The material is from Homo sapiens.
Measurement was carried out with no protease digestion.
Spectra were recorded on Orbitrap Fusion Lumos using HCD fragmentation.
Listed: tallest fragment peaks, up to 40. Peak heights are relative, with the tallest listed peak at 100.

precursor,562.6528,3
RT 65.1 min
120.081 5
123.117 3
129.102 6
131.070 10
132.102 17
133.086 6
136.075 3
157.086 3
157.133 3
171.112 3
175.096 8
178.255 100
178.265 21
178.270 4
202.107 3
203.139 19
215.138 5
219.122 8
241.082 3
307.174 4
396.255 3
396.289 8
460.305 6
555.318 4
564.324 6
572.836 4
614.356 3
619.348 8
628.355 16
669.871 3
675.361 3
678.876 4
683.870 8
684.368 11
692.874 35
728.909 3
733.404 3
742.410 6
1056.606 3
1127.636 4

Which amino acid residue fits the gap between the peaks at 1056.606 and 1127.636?
Between the peaks lies a gap of 71.030, matching alanine (A), for which the residue mass is 71.037.

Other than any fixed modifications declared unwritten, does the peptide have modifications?
No, none.

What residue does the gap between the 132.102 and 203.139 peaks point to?
The gap comes to 71.037. The residue that fits is alanine (A), residue mass 71.037.

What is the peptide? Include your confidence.
ELKSRLDTLAQEVAL
Confidence: 0.99

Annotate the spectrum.
132.102 → y1+
203.139 → y2+
215.138 → a2+
555.318 → b10-H2O++
564.324 → b10++
614.356 → b5+
619.348 → b11-H2O++
628.355 → b11++
683.870 → b12-H2O++
684.368 → b12-H2O++ isotope
692.874 → b12++
733.404 → b13-H2O++
742.410 → b13++
1056.606 → b9+
1127.636 → b10+

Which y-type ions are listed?
y1 and y2.

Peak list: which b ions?
b5, b9, b10, b11, b12 and b13.